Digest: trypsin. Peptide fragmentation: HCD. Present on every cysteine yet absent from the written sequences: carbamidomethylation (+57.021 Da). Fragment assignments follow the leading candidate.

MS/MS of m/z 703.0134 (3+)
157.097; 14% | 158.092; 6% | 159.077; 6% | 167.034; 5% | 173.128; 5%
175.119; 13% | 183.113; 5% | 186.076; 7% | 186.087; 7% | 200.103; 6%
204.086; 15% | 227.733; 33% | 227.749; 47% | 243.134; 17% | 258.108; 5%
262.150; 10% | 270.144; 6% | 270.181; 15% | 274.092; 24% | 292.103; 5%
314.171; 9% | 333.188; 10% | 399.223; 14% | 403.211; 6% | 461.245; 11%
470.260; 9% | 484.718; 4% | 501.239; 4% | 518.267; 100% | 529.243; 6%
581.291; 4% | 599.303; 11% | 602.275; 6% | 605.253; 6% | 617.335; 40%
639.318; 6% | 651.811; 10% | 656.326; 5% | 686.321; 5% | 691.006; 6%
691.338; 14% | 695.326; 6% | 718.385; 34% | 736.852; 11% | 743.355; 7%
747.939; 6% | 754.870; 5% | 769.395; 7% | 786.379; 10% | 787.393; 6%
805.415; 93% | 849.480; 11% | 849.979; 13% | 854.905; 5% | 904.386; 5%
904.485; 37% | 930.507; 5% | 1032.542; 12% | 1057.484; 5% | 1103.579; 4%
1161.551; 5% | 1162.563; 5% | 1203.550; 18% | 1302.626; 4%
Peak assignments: 175.119 (y_1); 262.150 (y_2); 333.188 (y_3); 461.245 (y_4); 518.267 (y_5); 617.335 (y_6); 718.385 (y_7); 805.415 (y_8); 403.211 (y_8++); 904.485 (y_9); 1032.542 (y_10); 1103.579 (y_11); 754.870 (y_16++); 854.905 (y_18++); 157.097 (b_2); 270.181 (b_3); 399.223 (b_4); 470.260 (b_5); 599.303 (b_6); 656.326 (b_7); 743.355 (b_8); 1203.550 (b_13); 1302.626 (b_14); 158.092 (y_1-NH3); 501.239 (y_5-NH3); 581.291 (b_6-H2O); 1057.484 (b_12-H2O); 159.077 (internal SA); 186.087 (internal GQ); 200.103 (internal AQ); 243.134 (internal LE); 258.108 (internal AEG); 314.171 (internal LEA)
Peptide candidates:
1. GVLEAEGSSSSAQVSTVGQASR - near certain, 99%
Modifications: none
Elemental formula: C84H143N27O36
Monoisotopic mass: 2106.0189 Da
Error: -0.3 ppm
Matched intensity: 64%
Cleavages seen: 18 of 21
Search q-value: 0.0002
Observed mass: 2106.018 Da
Order not shown by the fragments: G1-V2